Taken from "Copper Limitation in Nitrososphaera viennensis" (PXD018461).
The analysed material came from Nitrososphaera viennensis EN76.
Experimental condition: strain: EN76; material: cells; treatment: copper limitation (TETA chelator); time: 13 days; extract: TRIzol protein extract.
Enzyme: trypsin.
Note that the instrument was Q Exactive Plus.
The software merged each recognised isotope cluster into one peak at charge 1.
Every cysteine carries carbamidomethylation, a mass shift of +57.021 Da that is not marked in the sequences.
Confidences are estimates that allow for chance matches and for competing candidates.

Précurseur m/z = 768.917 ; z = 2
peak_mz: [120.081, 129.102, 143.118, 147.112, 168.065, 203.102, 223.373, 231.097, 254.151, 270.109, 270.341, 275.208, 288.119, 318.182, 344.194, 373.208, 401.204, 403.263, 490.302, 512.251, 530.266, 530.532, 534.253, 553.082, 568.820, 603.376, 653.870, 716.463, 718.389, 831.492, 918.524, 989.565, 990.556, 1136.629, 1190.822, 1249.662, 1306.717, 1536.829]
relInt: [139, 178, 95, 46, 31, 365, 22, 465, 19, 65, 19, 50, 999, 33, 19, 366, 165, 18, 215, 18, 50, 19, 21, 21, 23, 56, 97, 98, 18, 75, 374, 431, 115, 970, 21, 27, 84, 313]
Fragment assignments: 147.112 -> y1, 275.208 -> y2, 403.263 -> y3, 490.302 -> y4, 603.376 -> y5, 716.463 -> y6, 831.492 -> y7, 918.524 -> y8, 989.565 -> y9, 1136.629 -> y10, 568.820 -> y10(2+), 1306.717 -> y12, 653.870 -> y12(2+), 718.389 -> y13(2+), 231.097 -> b2, 288.119 -> b3, 401.204 -> b4, 129.102 -> y1-H2O, 270.109 -> b3-H2O, 530.266 -> b5-H2O, 203.102 -> a2, 373.208 -> a4, 1536.829 -> prec, 318.182 -> internal GIF, 344.194 -> internal SQK, 120.081 -> imm. F
Candidate sequences:
1. TEGIFASDLISQKK, probability 99%
Molecular formula: C68H113N17O23
Protein's organism: Nitrososphaera viennensis
Observed mass: 1535.819 Da